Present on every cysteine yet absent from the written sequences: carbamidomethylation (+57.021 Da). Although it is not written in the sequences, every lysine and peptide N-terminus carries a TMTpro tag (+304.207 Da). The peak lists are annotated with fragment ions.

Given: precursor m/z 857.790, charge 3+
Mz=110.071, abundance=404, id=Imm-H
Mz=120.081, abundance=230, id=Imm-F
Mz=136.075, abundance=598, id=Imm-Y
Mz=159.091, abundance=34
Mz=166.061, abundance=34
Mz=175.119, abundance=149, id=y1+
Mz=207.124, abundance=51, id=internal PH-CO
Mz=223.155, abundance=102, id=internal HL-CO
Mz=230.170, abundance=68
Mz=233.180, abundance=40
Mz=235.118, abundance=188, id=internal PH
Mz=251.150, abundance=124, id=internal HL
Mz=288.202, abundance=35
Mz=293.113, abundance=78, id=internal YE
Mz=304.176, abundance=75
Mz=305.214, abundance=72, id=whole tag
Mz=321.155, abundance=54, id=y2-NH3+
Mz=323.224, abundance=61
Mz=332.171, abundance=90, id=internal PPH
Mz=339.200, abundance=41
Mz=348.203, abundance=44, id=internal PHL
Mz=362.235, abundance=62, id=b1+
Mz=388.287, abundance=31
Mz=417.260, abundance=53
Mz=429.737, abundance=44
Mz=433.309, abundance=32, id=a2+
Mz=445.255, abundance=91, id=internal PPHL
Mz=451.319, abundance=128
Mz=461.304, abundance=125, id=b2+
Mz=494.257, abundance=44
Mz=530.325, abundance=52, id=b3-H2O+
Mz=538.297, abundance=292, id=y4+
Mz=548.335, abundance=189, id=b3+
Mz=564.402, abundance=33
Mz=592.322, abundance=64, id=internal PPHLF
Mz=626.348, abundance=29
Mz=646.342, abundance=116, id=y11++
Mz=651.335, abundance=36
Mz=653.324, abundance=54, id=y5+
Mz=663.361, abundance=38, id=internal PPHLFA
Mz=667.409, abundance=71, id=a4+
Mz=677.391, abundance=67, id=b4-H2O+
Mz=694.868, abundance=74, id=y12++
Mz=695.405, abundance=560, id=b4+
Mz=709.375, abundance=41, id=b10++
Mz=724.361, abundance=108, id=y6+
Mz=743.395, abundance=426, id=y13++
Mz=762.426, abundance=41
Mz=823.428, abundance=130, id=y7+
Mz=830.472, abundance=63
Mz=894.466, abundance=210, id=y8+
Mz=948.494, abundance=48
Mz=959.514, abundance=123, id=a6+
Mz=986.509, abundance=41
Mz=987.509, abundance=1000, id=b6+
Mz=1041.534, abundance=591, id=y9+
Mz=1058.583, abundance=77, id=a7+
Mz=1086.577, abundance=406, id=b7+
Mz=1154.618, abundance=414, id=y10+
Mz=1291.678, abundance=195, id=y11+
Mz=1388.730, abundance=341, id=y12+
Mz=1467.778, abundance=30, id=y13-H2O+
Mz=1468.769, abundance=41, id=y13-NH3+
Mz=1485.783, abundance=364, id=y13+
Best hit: GVSFYEVPPHLFAVADTVYR
Confidence in the match: high
Not ruled out: none
Formula: C116[13C]7H180N26[15N]2O32; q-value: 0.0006; From protein: Unconventional myosin-Ic (MYO1C, O00159); Protein's organism: Homo sapiens; Stretches of unproven order: Y5-E6, T17-Y19

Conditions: Taxonomy: Homo sapiens. Protease used: trypsin. Acquisition details: instrument Orbitrap Exploris 480, fragmentation HCD.